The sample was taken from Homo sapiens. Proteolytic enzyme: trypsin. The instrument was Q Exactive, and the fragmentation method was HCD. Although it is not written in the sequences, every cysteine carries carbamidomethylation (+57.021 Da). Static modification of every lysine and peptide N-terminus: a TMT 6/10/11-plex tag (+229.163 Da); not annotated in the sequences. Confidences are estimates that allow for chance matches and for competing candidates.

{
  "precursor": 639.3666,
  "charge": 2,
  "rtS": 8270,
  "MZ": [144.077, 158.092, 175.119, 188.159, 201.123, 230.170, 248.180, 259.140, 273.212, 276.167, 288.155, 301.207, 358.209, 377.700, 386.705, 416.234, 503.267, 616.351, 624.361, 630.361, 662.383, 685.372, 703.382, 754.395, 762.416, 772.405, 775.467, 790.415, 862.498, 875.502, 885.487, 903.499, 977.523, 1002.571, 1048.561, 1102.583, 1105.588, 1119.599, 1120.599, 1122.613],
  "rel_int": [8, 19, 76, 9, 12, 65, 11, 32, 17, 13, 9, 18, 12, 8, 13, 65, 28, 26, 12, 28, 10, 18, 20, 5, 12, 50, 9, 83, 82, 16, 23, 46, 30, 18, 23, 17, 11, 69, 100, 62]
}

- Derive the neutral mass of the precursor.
  Neutral mass = 2 × (m/z − 1.00728) = 1276.719 Da.

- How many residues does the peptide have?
  10 residues in total.

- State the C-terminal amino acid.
  It is arginine (R).

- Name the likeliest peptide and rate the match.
  ADSLSSLVTR - very strong

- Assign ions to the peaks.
  175.119 is y1 | 276.167 is y2 | 662.383 is y6 | 775.467 is y7 | 862.498 is y8 | 977.523 is y9 | 301.207 is b1 | 416.234 is b2 | 503.267 is b3 | 616.351 is b4 | 703.382 is b5 | 790.415 is b6 | 903.499 is b7 | 1002.571 is b8 | 158.092 is y1-NH3 | 259.140 is y2-NH3 | 358.209 is y3-NH3 | 685.372 is b5-H2O | 772.405 is b6-H2O | 885.487 is b7-H2O | 273.212 is a1 | 762.416 is a6 | 875.502 is a7 | 630.361 is parent-H2O 2+ | 201.123 is internal SL | 288.155 is internal SLS | 230.170 is intact tag